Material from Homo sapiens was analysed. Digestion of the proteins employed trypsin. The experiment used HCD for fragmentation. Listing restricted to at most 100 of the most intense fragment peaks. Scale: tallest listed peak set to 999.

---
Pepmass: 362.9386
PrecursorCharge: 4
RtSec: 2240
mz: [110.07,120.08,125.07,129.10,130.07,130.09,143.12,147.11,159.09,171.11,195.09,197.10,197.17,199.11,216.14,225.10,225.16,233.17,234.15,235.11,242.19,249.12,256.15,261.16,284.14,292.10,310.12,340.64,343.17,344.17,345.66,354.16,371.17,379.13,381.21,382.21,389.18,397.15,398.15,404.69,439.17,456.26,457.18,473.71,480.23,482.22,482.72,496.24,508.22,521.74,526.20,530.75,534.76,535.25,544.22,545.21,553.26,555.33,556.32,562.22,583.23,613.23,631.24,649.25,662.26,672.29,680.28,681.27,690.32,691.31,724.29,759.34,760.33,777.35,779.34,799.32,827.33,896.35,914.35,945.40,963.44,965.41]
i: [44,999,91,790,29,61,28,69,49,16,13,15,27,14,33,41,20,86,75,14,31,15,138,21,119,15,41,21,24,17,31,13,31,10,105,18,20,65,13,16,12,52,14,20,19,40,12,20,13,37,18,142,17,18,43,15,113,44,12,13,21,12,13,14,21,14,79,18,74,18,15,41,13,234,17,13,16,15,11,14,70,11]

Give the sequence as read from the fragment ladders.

Precursor m/z 362.9386 at 4+ works out to 1447.725 Da neutral mass.

y series, C-terminal end first, starting from the mass of water plus a proton (19.018):
y1 147.11: +128.09 = K
y2 234.15: +87.04 = S
y3 381.21: +147.06 = F
y4 496.24: +115.03 = maybe D
y5 553.26: +57.02 = G
y6 690.32: +137.06 = H
y7 777.35: +87.03 = S
y8 963.44: +186.09 = W
End of the y ladder to MH+: 485.29 = a gap that this step does not resolve

These singly charged ions give only part of the sequence: {485.29}WSHG{115.03}FSK.

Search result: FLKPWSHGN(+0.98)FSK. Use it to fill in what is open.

The gap of 485.29 is FLKP, calculated 485.300.
The gap of 115.03 is N(+0.98), calculated 115.027.
Its calculated mass is 1447.725 Da, and the precursor gives 1447.725.

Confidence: 0.99
Fragment annotation:
m/z 110.07: imm(H)
m/z 120.08: imm(F)
m/z 129.10: y1-H2O+
m/z 130.09: y1-NH3+
m/z 147.11: y1+
m/z 159.09: imm(W)
m/z 195.09: int HG
m/z 197.10: int SH-CO
m/z 216.14: y2-H2O+
m/z 225.10: int SH
m/z 233.17: a2+
m/z 234.15: y2+
m/z 235.11: int FS
m/z 242.19: int LK
m/z 256.15: int PW-CO
m/z 261.16: b2+
m/z 284.14: int PW
m/z 310.12: int HGN(+0.98)
m/z 345.66: y6++
m/z 371.17: int PWS
m/z 381.21: y3+
m/z 389.18: y7++
m/z 397.15: int SHGN(+0.98)
m/z 473.71: y8-NH3++
m/z 482.22: y8++
m/z 496.24: y4+
m/z 521.74: y9-H2O++
m/z 530.75: y9++
m/z 535.25: y5-H2O+
m/z 553.26: y5+
m/z 680.28: int PWSHGN(+0.98)
m/z 690.32: y6+
m/z 759.34: y7-H2O+
m/z 760.33: y7-NH3+
m/z 777.35: y7+
m/z 963.44: y8+